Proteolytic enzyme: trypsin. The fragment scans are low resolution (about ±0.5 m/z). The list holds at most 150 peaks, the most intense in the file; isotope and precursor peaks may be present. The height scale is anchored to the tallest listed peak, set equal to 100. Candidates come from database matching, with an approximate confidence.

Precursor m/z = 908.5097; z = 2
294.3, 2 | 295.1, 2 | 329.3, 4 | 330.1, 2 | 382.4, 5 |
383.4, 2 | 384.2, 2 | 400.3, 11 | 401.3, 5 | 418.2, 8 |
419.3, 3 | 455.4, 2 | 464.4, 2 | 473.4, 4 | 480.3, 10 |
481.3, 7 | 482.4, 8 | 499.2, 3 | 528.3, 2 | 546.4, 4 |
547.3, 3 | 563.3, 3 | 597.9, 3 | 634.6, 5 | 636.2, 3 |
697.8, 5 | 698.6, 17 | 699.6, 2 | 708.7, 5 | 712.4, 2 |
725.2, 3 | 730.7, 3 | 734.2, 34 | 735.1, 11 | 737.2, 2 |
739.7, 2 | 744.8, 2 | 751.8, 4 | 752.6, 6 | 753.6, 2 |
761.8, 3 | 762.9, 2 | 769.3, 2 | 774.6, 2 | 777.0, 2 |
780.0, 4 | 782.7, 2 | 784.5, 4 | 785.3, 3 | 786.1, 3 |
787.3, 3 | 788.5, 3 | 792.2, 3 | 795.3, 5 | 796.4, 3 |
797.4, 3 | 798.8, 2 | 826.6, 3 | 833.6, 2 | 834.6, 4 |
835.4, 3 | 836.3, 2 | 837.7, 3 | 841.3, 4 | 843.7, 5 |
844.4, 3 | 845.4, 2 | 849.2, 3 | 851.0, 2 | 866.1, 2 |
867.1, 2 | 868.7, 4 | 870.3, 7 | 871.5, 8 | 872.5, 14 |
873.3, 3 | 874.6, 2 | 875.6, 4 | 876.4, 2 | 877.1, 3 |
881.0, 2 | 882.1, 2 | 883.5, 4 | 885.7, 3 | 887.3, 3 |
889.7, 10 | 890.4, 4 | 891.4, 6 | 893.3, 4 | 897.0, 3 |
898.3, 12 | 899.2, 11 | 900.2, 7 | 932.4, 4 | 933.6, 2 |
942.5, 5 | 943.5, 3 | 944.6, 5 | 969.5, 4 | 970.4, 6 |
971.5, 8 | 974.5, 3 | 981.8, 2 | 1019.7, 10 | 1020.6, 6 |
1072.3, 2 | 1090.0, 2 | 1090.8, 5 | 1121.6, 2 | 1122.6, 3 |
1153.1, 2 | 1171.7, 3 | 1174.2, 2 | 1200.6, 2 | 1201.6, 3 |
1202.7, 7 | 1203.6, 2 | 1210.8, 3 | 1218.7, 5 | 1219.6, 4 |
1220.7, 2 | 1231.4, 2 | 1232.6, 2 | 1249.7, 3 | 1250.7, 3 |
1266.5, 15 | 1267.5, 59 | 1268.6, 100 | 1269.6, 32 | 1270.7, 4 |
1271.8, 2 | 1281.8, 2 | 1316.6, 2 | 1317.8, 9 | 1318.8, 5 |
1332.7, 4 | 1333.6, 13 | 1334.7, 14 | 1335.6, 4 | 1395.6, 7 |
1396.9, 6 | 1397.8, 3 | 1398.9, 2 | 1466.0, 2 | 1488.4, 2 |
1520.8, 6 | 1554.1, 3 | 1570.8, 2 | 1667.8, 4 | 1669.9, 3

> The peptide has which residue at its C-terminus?
Lysine, written K.

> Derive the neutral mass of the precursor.
Take the m/z, subtract 1.00728, multiply what remains by 2, and you get 1815.005 Da.

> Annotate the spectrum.
329.3 (b3+); 382.4 (b4-H2O+); 400.3 (b4+); 455.4 (y4-H2O+); 473.4 (y4+); 482.4 (b5-NH3+); 698.6 (a7+); 788.5 (y7+); 875.6 (y8+); 876.4 (y8+ M+1); 1019.7 (y10+); 1020.6 (y10+ M+1); 1090.8 (y11+); 1218.7 (y12+); 1219.6 (y12+ M+1); 1317.8 (y13+); 1318.8 (y13+ M+1); 1669.9 (b17+)

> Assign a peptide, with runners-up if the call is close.
NLTAVVQASGSSLDKVVK 99%